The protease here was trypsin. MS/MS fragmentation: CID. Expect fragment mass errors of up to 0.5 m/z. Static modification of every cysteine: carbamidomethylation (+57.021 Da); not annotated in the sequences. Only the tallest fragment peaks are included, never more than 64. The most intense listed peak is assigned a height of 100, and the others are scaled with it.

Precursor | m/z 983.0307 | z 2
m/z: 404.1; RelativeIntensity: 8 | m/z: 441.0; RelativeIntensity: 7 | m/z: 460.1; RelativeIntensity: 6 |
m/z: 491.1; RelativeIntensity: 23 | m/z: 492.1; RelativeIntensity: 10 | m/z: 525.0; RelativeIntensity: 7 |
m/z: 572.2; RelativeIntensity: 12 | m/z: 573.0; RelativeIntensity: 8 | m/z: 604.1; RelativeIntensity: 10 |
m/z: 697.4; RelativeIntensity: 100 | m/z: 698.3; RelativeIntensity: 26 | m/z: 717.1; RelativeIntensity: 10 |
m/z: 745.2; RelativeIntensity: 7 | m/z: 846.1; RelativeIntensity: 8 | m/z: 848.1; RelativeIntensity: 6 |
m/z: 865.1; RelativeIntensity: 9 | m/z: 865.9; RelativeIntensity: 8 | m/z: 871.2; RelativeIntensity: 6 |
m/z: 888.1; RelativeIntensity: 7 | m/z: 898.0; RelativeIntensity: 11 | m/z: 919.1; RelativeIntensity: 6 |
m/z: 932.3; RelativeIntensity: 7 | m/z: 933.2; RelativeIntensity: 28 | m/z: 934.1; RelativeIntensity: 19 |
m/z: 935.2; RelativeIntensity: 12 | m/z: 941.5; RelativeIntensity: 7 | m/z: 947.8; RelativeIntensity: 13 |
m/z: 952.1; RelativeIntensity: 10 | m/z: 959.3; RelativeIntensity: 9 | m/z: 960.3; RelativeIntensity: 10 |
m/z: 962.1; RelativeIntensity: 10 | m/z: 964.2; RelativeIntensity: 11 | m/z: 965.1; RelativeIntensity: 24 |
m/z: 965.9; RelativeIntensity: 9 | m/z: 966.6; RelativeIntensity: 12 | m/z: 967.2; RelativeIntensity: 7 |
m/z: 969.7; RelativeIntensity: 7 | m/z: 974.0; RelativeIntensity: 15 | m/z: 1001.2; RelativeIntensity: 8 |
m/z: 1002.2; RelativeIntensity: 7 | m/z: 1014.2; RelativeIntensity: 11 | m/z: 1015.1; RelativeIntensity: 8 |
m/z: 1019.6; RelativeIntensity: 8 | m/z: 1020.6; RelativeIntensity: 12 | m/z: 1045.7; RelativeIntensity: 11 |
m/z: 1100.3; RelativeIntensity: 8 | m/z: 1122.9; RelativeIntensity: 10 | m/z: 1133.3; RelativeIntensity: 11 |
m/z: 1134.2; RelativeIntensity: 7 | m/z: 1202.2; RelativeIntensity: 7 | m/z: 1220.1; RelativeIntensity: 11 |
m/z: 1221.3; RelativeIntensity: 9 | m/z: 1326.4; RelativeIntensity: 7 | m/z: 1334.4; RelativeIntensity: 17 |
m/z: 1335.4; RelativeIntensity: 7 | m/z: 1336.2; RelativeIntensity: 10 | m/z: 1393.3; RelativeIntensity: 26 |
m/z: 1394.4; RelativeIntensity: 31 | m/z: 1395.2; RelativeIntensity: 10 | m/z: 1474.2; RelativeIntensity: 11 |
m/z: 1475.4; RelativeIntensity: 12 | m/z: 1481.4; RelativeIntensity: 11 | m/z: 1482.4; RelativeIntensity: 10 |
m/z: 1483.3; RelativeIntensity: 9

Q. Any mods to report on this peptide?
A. No, nothing to report.

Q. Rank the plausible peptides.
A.
  AVVDVFNSSISELISSVAK - 0.99

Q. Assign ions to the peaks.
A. y_4 = 404.1, y_5 = 491.1, y_6 = 604.1, y_8 = 846.1, y_9 = 933.2, y_11 = 1133.3, y_13 = 1334.4, y_14 = 1481.4, y_16^2 = 848.1, y_17^2 = 898.0, b_7 = 745.2, b_9 = 919.1, y_12-H2O = 1202.2, b_10-H2O = 1014.2, y_7 or a_7 = 717.1, precursor-H2O^2 = 974.0, y_5+i = 492.1, y_9+i = 934.1, y_11+i = 1134.2, y_13+i = 1335.4, y_14+i = 1482.4

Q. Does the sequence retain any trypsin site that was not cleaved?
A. Zero.